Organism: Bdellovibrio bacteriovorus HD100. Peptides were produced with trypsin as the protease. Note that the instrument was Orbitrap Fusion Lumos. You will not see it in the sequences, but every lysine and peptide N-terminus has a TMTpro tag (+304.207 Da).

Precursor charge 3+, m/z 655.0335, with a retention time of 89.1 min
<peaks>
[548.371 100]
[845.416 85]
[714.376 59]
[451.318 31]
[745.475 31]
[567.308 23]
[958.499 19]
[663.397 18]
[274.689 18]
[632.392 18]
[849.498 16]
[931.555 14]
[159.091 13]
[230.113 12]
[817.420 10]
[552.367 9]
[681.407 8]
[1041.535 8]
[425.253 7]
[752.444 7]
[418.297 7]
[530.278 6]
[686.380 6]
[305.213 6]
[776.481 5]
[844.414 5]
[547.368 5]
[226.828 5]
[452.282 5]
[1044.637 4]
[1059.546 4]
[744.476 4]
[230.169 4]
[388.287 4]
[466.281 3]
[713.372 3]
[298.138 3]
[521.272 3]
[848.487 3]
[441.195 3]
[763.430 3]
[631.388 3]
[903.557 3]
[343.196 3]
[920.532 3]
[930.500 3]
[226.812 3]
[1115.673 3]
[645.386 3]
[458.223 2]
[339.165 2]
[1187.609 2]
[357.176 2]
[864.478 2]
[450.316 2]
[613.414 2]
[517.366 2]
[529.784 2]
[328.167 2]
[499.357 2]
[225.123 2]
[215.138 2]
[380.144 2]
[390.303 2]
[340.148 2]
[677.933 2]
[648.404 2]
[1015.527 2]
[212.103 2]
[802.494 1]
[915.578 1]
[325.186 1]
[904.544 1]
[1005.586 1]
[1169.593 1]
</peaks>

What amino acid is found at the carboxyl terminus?
Residue: lysine (K).

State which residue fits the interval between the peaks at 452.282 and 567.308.
Taking the difference yields 115.026, in agreement with aspartate (D), residue mass 115.027.

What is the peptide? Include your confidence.
  FDFMITQLDPK (very high, 99%)

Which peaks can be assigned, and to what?
548.371 is y2 | 845.416 is b4 | 714.376 is b3 | 451.318 is y1 | 567.308 is b2 | 958.499 is b5 | 663.397 is y3 | 274.689 is y2++ | 230.113 is internal TQ | 817.420 is a4 | 1041.535 is b6-H2O | 686.380 is a3 | 305.213 is whole tag | 776.481 is y4 | 452.282 is b1 | 1059.546 is b6 | 343.196 is internal ITQ | 930.500 is a5 | 645.386 is y3-H2O | 458.223 is internal TQLD | 1187.609 is b7 | 357.176 is internal QLD | 215.138 is internal IT | 212.103 is internal TQ-H2O | 325.186 is internal ITQ-H2O | 904.544 is y5 | 1005.586 is y6 | 1169.593 is b7-H2O
Probable second peptide in the scan: IVDIWLAPAETK, 3+, precursor 655.39. Ions: 517.366 is b2 | 552.367 is y2 | 632.392 is b3 | 681.407 is y3 | 745.475 is b4 | 752.444 is y4 | 849.498 is y5 | 920.532 is y6 | 931.555 is b5 | 1044.637 is b6 | 1115.673 is b7